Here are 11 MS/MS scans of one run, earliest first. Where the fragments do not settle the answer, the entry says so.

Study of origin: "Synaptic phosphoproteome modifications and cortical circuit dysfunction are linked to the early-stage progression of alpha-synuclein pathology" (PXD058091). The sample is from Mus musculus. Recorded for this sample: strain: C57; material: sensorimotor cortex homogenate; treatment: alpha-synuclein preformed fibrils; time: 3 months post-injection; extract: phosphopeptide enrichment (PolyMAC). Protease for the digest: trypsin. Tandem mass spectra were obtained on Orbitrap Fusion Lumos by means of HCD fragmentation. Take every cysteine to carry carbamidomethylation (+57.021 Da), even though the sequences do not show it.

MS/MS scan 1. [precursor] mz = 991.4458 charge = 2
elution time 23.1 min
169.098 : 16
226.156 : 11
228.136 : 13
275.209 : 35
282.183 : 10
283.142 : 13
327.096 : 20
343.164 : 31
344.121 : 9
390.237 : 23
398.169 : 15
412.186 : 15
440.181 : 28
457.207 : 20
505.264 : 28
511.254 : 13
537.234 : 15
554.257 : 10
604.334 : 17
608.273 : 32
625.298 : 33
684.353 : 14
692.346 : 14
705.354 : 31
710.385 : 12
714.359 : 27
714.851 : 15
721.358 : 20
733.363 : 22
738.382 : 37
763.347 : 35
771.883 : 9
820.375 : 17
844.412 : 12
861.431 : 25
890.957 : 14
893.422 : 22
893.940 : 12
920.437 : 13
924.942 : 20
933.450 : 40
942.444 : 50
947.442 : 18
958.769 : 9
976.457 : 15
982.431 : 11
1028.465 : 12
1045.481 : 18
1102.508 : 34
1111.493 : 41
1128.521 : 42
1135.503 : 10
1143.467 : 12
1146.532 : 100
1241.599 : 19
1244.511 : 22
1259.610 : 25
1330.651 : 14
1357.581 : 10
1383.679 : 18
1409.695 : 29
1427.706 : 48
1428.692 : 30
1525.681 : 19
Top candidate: GGIDNPAITS[Phospho]DQEVDDKK (99%)
Modified residues: phosphorylation on S10
Cleavages seen: 13 of 17
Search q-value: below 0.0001
Annotated peaks: 275.209 (y2) | 390.237 (y3) | 505.264 (y4) | 604.334 (y5) | 861.431 (y7) | 976.457 (y8) | 1143.467 (y9) | 1244.511 (y10) | 1357.581 (y11) | 1525.681 (y13) | 763.347 (y13^2) | 820.375 (y14^2) | 228.136 (b3) | 343.164 (b4) | 457.207 (b5) | 554.257 (b6) | 625.298 (b7) | 738.382 (b8) | 844.412 (y7-NH3) | 1045.481 (y9-H3PO4) | 1146.532 (y10-H3PO4) | 1259.610 (y11-H3PO4) | 1330.651 (y12-H3PO4) | 1427.706 (y13-H3PO4) | 714.359 (y13-H3PO4^2) | 440.181 (b5-NH3) | 537.234 (b6-NH3) | 608.273 (b7-NH3) | 721.358 (b8-NH3) | 710.385 (a8) | 982.431 (parent-H2O^2) | 169.098 (int PA) | 282.183 (int PAI) | 283.142 (int NPA) | 398.169 (int DNPA)

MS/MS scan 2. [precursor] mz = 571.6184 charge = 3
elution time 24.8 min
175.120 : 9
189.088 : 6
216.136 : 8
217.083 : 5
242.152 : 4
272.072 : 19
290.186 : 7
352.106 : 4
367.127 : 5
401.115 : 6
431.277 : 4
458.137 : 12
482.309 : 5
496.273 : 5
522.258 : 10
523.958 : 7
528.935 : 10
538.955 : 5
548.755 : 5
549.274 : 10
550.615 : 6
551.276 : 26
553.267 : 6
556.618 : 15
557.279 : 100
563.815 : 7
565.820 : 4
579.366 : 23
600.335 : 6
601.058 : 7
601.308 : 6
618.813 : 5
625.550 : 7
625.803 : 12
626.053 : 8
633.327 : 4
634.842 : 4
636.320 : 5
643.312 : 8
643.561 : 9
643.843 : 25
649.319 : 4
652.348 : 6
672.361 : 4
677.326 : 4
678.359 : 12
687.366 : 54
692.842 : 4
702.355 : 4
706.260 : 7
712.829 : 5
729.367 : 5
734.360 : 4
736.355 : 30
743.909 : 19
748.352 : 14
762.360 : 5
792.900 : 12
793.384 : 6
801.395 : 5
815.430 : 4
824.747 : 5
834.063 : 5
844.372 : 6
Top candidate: GALSSS[Phospho]LRDLSDAGKR (95%)
Modified residues: phosphorylation on S6
Cleavages seen: 8 of 15
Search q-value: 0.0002
Annotated peaks: 175.120 (y1) | 431.277 (y4) | 216.136 (y4^2) | 633.327 (y6) | 565.820 (y10^2) | 649.319 (y11^2) | 692.842 (y12^2) | 736.355 (y13^2) | 792.900 (y14^2) | 528.935 (y14^3) | 242.152 (b3) | 600.335 (y11-H3PO4^2) | 643.843 (y12-H3PO4^2) | 687.366 (y13-H3PO4^2) | 743.909 (y14-H3PO4^2) | 538.955 (parent-H3PO4^3)

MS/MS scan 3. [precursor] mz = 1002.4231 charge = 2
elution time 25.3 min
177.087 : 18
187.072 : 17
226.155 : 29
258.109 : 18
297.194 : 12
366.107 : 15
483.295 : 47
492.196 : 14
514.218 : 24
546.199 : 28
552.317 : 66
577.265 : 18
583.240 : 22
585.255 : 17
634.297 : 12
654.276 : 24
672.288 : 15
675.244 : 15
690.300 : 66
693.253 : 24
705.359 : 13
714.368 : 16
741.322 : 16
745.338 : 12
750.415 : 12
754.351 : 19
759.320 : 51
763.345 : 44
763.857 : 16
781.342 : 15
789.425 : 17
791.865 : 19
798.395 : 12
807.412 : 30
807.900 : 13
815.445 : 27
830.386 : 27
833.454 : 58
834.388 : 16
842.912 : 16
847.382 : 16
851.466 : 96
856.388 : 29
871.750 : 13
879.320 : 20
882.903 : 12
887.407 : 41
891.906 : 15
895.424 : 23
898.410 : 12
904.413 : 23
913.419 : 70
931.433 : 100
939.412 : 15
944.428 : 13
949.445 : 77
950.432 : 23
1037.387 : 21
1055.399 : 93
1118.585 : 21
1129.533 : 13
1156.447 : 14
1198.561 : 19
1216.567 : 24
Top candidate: KPASVS[Phospho]PTTPTS[Phospho]PTEGEAS (95%)
Modified residues: phosphorylation on S6 and phosphorylation on S12
Cleavages seen: 8 of 18
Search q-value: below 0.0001
Annotated peaks: 177.087 (y2) | 492.196 (y5) | 690.300 (y7) | 1055.399 (y10) | 1156.447 (y11) | 226.155 (b2) | 297.194 (b3) | 483.295 (b5) | 949.445 (b9) | 672.288 (y7-H2O) | 759.320 (y8-H3PO4) | 1037.387 (y10-H2O) | 552.317 (b6-H3PO4) | 750.415 (b8-H3PO4) | 830.386 (b8-H2O) | 851.466 (b9-H3PO4) | 931.433 (b9-H2O) | 1129.533 (b11-H2O) | 1216.567 (b12-H3PO4) | 187.072 (int EG) | 258.109 (int GEA) | 366.107 (int S[Phospho]PT) | 514.218 (int PTEGE) | 585.255 (int PTEGEA) | 693.253 (int PTS[Phospho]PTE)

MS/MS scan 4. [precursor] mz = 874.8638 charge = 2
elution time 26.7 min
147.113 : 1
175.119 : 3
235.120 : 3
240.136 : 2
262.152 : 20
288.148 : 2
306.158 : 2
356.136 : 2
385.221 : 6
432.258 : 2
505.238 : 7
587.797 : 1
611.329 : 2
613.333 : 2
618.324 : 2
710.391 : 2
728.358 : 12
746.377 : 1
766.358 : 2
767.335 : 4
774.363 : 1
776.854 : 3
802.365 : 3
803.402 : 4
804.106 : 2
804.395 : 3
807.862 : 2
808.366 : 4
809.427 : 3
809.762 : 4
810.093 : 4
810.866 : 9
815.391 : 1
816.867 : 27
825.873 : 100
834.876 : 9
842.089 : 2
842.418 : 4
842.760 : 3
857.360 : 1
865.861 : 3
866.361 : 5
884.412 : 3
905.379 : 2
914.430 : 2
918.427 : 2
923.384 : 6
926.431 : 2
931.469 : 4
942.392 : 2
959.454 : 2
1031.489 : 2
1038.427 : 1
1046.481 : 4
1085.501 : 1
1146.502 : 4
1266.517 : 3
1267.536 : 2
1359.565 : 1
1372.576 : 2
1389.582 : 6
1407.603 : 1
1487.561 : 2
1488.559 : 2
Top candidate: RLDVEDSS[Phospho]FDQDSR (95%)
Modified residues: phosphorylation on S8
Cleavages seen: 8 of 13
Annotated peaks: 175.119 (y1) | 262.152 (y2) | 505.238 (y4) | 767.335 (y6) | 385.221 (b3) | 613.333 (b5) | 728.358 (b6) | 815.391 (b7) | 1487.561 (b12) | 923.384 (y8-H3PO4) | 1266.517 (y11-H3PO4) | 884.412 (b8-H3PO4) | 1031.489 (b9-H3PO4) | 1146.502 (b10-H3PO4) | 825.873 (parent-H3PO4^2) | 865.861 (parent-H2O^2) | 866.361 (parent-H2O^2+i) | 1488.559 (b12+i)

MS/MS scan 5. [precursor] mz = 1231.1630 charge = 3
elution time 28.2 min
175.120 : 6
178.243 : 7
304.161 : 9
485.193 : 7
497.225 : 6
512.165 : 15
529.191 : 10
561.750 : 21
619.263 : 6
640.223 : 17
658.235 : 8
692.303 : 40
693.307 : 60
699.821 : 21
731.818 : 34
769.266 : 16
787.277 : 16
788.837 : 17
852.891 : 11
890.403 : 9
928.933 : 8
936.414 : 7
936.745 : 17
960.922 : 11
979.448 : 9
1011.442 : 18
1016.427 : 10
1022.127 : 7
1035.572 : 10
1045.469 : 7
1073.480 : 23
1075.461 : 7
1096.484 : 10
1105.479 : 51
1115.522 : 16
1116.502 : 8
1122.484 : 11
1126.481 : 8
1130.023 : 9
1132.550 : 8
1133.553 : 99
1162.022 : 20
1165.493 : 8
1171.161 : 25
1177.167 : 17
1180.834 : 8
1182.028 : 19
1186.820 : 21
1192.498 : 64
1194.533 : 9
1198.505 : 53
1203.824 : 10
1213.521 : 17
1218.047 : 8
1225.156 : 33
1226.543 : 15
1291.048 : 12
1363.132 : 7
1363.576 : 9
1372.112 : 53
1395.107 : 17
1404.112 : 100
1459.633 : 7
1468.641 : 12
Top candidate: ESES[Phospho]DQEPEEEIGMTSEKNPQDEQERM[Oxidation]EER (55%); ES[Phospho]ESDQEPEEEIGMTSEKNPQDEQERM[Oxidation]EER (45%)
The doubt is over which residue is modified.
Annotated peaks (top candidate): 175.120 (y1) | 304.161 (y2) | 497.225 (y7^2) | 1122.484 (y8) | 561.750 (y8^2) | 619.263 (y9^2) | 731.818 (y11^2) | 788.837 (y12^2) | 852.891 (y13^2) | 960.922 (y15^2) | 1011.442 (y16^2) | 1105.479 (y18^2) | 1162.022 (y19^2) | 1226.543 (y20^2) | 1291.048 (y21^2) | 1404.112 (y23^2) | 1468.641 (y24^2) | 699.821 (y11-CH4SO^2) | 979.448 (y16-CH4SO^2) | 1073.480 (y18-CH4SO^2) | 1096.484 (y18-H2O^2) | 1130.023 (y19-CH4SO^2) | 1218.047 (y20-NH3^2) | 1372.112 (y23-CH4SO^2) | 1395.107 (y23-H2O^2) | 1459.633 (y24-H2O^2) | 658.235 (b6-H3PO4) | 787.277 (b7-H3PO4) | 1198.505 (parent-H3PO4^3) | 1225.156 (parent-H2O^3)

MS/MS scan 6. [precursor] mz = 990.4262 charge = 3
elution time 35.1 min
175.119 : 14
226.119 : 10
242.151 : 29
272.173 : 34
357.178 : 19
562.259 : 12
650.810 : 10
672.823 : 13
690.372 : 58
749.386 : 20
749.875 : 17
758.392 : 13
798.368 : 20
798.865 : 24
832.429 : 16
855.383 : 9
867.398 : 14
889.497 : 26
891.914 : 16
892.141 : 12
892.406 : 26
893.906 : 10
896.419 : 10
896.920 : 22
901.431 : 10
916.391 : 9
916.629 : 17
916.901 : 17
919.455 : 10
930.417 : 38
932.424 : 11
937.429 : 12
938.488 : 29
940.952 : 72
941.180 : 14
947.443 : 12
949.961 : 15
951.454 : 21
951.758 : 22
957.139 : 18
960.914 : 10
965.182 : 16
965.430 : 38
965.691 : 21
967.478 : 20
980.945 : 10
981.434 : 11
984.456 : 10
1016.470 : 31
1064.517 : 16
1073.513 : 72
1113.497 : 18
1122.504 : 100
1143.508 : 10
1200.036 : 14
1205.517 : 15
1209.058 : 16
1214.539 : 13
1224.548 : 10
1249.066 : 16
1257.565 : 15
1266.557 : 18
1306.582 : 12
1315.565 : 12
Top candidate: LQDSS[Phospho]DPDTGSEEEVSSRLS[Phospho]PPHSPR (35%); LQDS[Phospho]SDPDTGSEEEVSSRLS[Phospho]PPHSPR (25%); LQDSS[Phospho]DPDTGSEEEVS[Phospho]SRLSPPHSPR (5%); LQDSS[Phospho]DPDTGSEEEVSS[Phospho]RLSPPHSPR (5%)
The doubt is over which residue is modified.
Annotated peaks (top candidate): 175.119 (y1) | 272.173 (y2) | 690.372 (y6) | 650.810 (y11^2) | 893.906 (y15^2) | 937.429 (y16^2) | 1016.470 (y18^2) | 1122.504 (y20^2) | 242.151 (b2) | 357.178 (b3) | 967.478 (y18-H3PO4^2) | 1073.513 (y20-H3PO4^2) | 1113.497 (y20-H2O^2) | 1214.539 (y22-H3PO4^2) | 1315.565 (y24-H3PO4^2)

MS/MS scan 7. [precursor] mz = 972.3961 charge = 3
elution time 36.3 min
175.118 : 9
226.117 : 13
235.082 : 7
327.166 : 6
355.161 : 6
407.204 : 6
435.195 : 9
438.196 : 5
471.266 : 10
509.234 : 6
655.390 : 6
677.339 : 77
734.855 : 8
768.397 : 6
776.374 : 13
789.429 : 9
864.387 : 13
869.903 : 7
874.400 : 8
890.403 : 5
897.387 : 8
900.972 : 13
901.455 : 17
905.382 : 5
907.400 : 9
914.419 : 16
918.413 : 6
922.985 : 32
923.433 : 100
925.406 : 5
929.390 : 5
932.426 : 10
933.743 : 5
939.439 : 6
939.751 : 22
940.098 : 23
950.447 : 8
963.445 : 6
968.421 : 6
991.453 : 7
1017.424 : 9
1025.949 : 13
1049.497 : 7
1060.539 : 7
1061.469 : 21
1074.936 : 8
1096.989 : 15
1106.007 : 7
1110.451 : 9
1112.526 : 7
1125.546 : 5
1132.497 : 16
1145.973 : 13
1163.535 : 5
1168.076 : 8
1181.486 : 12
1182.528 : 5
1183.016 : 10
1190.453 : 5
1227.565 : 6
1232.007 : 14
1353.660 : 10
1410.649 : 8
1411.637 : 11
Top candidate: GPAETAAADS[Phospho]EADT[Phospho]DPEEERIEAGPAR (90%)
Modified residues: phosphorylation on S10 and phosphorylation on T14
Cleavages seen: 6 of 26
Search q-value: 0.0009
Annotated peaks: 175.118 (y1) | 471.266 (y5) | 1353.660 (y12) | 677.339 (y12^2) | 734.855 (y13^2) | 226.117 (b3) | 355.161 (b4) | 776.374 (y14-H3PO4^2) | 1017.424 (y18-H3PO4^2) | 1074.936 (y19-H3PO4^2) | 1110.451 (y20-H3PO4^2) | 1145.973 (y21-H3PO4^2) | 1181.486 (y22-H3PO4^2) | 1232.007 (y23-H3PO4^2) | 438.196 (b5-H2O) | 509.234 (b6-H2O) | 327.166 (a4)

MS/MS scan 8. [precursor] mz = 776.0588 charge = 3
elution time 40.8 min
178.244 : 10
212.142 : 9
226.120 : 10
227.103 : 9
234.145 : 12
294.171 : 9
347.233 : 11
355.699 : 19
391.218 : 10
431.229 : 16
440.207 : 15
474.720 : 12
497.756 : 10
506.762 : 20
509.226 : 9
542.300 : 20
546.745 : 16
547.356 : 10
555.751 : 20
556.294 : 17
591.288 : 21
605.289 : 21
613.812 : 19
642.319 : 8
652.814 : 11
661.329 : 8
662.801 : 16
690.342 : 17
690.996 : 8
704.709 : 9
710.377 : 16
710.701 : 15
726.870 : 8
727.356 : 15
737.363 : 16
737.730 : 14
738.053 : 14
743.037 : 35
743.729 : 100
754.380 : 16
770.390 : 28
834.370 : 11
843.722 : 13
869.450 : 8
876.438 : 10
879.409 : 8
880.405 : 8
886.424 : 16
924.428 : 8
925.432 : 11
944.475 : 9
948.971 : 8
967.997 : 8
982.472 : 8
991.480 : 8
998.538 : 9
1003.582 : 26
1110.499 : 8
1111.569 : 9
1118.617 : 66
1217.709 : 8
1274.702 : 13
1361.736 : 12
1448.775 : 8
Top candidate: HRHPS[Phospho]LASSGVNGGTQLSILSK (90%)
Modified residues: phosphorylation on S5
Cleavages seen: 9 of 21
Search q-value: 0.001
Annotated peaks: 234.145 (y2) | 347.233 (y3) | 547.356 (y5) | 1003.582 (y10) | 294.171 (b2) | 431.229 (b3) | 879.409 (b7) | 440.207 (b7^2) | 1110.499 (b10) | 555.751 (b10^2) | 605.289 (b11^2) | 355.699 (b6-H3PO4^2) | 391.218 (b7-H3PO4^2) | 474.720 (b8-H2O^2) | 506.762 (b10-H3PO4^2) | 546.745 (b10-H2O^2) | 556.294 (b11-H3PO4^2) | 925.432 (b18-NH3^2) | 770.390 (parent-NH3^3) | 880.405 (b7+i)

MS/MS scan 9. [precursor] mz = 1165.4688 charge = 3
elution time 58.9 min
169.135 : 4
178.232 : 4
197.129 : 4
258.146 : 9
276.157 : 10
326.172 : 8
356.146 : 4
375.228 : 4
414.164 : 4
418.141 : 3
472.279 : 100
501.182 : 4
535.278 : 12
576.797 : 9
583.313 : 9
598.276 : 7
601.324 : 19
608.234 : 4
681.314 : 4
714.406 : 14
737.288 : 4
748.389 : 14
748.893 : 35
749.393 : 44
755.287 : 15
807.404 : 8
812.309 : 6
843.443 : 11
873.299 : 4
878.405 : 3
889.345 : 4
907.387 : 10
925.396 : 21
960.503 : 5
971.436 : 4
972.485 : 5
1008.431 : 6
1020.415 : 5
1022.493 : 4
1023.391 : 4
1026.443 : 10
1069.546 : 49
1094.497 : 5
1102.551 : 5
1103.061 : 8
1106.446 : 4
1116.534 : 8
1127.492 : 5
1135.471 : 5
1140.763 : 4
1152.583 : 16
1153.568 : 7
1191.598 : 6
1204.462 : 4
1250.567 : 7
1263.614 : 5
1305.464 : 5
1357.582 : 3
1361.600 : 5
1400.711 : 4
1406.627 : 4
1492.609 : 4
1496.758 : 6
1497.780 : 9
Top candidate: GSAES[Phospho]PDEGITTTEGEGECEQT[Phospho]PEELEPVEK (85%); GS[Phospho]AESPDEGITTTEGEGECEQT[Phospho]PEELEPVEK (10%)
The doubt is over which residue is modified.
Modified residues: phosphorylation on S5 and phosphorylation on T22
Cleavages seen: 11 of 30
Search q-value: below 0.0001
Annotated peaks (top candidate): 276.157 (y2) | 375.228 (y3) | 472.279 (y4) | 601.324 (y5) | 714.406 (y6) | 843.443 (y7) | 972.485 (y8) | 1069.546 (y9) | 535.278 (y9^2) | 1250.567 (y10) | 1020.415 (y17^2) | 1135.471 (y19^2) | 258.146 (y2-H2O) | 583.313 (y5-H2O) | 1152.583 (y10-H3PO4) | 576.797 (y10-H3PO4^2) | 1361.600 (y11-NH3) | 878.405 (y15-H3PO4^2) | 971.436 (y17-H3PO4^2) | 414.164 (b5-H3PO4) | 755.287 (b8-H3PO4) | 812.309 (b9-H3PO4) | 925.396 (b10-H3PO4) | 1026.443 (b11-H3PO4) | 1127.492 (b12-H3PO4) | 1357.582 (b14-H3PO4) | 169.135 (int PV-CO) | 197.129 (int PV) | 326.172 (int EPV) | 356.146 (int PEE) | 418.141 (int CEQ) | 598.276 (int PEELE)

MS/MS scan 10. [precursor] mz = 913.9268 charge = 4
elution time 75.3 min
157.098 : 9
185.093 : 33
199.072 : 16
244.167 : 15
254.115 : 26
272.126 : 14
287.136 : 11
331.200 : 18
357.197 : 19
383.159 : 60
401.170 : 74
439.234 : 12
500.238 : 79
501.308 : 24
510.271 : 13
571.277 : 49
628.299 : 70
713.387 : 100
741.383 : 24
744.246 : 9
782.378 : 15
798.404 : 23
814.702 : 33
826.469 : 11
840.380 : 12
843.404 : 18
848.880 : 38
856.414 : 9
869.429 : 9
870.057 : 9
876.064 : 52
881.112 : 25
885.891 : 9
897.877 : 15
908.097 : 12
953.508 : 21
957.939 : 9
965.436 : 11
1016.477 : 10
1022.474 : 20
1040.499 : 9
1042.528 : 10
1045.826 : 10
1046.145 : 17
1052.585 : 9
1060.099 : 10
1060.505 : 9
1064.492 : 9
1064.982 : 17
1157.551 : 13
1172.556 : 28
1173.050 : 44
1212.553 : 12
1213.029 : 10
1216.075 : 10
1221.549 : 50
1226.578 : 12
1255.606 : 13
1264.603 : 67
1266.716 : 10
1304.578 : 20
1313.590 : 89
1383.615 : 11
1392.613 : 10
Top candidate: [Acetyl]-AASEVAGLGAGTPSPSESSALCASKSDES[Phospho]LPDGLSPK (50%); [Acetyl]-AASEVAGLGAGTPSPSESSALCASKS[Phospho]DESLPDGLSPK (30%); [Acetyl]-AASEVAGLGAGTPSPSESSALCAS[Phospho]KSDESLPDGLSPK (10%)
The doubt is over which residue is modified.
Annotated peaks (top candidate): 244.167 (y2) | 331.200 (y3) | 501.308 (y5) | 713.387 (y7) | 357.197 (y7^2) | 826.469 (y8) | 885.891 (y16^2) | 1064.982 (y20^2) | 1221.549 (y23^2) | 814.702 (y23^3) | 1313.590 (y25^2) | 876.064 (y25^3) | 185.093 (b2) | 272.126 (b3) | 401.170 (b4) | 500.238 (b5) | 571.277 (b6) | 628.299 (b7) | 741.383 (b8) | 798.404 (b9) | 1172.556 (y23-H3PO4^2) | 1212.553 (y23-H2O^2) | 1213.029 (y23-NH3^2) | 1216.075 (y24-H3PO4^2) | 1264.603 (y25-H3PO4^2) | 1304.578 (y25-H2O^2) | 1383.615 (y27-H2O^2) | 254.115 (b3-H2O) | 383.159 (b4-H2O) | 157.098 (a2) | 287.136 (int GAGT) | 1173.050 (y23-H3PO4^2+i)

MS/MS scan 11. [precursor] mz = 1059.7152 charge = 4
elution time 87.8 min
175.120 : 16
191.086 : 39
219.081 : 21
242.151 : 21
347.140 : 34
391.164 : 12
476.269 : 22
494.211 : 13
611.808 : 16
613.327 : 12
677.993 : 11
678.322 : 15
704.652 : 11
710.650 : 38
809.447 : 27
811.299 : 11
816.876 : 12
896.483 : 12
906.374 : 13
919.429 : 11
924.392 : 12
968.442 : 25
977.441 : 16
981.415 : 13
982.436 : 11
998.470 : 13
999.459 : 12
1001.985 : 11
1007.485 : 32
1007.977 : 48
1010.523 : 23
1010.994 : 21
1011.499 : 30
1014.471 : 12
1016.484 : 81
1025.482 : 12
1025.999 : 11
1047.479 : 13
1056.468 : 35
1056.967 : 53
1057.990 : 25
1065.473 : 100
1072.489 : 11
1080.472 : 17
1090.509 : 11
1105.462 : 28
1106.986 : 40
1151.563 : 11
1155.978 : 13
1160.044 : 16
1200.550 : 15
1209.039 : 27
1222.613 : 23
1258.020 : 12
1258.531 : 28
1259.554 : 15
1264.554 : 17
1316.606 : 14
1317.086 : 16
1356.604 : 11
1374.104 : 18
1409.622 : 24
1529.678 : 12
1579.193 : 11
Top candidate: SMQFDDSIGVLQANSQGFT[Phospho]PPGMDRSS[Phospho]PDNSPVHGMLR (85%); SMQFDDSIGVLQANSQGFT[Phospho]PPGMDRS[Phospho]SPDNSPVHGMLR (15%)
The doubt is over which residue is modified.
Modified residues: phosphorylation on T19 and phosphorylation on S27
Cleavages seen: 18 of 37
Annotated peaks (top candidate): 175.120 (y1) | 476.269 (y4) | 613.327 (y5) | 809.447 (y7) | 896.483 (y8) | 1010.523 (y9) | 1222.613 (y11) | 611.808 (y11^2) | 816.876 (y14^2) | 1065.473 (y19^2) | 710.650 (y19^3) | 1155.978 (y20^2) | 1258.020 (y22^2) | 219.081 (b2) | 347.140 (b3) | 494.211 (b4) | 811.299 (b7) | 924.392 (b8) | 981.415 (b9) | 1080.472 (b10) | 919.429 (y17-H3PO4^2) | 1016.484 (y19-H3PO4^2) | 1056.468 (y19-H2O^2) | 1056.967 (y19-NH3^2) | 1106.986 (y20-H3PO4^2) | 1209.039 (y22-H3PO4^2) | 1529.678 (y28-H3PO4^2) | 906.374 (b8-H2O) | 191.086 (a2) | 242.151 (int LQ) | 391.164 (int QFD) | 1258.531 (y22^2+i)